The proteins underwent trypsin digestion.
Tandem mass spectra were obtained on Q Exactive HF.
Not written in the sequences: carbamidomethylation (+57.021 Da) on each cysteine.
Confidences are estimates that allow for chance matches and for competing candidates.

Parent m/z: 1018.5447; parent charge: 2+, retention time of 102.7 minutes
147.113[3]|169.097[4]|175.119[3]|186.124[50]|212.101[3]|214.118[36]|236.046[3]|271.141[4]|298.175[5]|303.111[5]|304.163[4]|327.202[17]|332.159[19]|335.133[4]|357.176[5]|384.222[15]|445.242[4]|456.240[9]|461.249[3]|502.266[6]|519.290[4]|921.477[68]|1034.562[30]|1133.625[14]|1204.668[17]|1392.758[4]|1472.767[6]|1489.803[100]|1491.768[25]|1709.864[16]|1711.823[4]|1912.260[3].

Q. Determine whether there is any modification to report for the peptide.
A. No, none to report.

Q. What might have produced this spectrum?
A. NVLGYPSTAVLPYSQALSR [near certain]

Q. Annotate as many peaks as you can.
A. y1 175.119, a2 186.124, b2 214.118, b3 327.202, internal PSTA 357.176, b4 384.222, y8 921.477, y9 1034.562, y10 1133.625, y11 1204.668, y13 1392.758, y14-NH3 1472.767, y14 1489.803, y16 1709.864